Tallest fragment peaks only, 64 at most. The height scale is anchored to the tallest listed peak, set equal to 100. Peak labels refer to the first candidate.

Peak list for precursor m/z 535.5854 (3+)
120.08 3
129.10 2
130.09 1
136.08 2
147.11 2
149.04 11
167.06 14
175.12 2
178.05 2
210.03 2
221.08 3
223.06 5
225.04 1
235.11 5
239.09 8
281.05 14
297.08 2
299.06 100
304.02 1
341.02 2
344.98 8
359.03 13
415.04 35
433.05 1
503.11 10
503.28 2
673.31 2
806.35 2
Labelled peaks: 147.11 -> y1, 673.31 -> y6, 129.10 -> y1-H2O, 130.09 -> y1-NH3
Plausible peptides:
- RWDMLTEPDGQEK (confidence 60%)

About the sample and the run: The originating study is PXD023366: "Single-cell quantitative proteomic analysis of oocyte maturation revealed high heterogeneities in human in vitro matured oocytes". Organism of origin: Homo sapiens. Single oocytes lysed in RapiGest, reduced with DTT, alkylated with iodoacetamide, digested with trypsin, desalted on StageTips; label-free LC-MS/MS on a Q Exactive HF. Recorded for this sample: material: oocyte (single cell); time: germinal vesicle stage; treatment: none (immature). The enzyme used for digestion was trypsin. Precursors were fragmented using HCD; instrument: Q Exactive HF.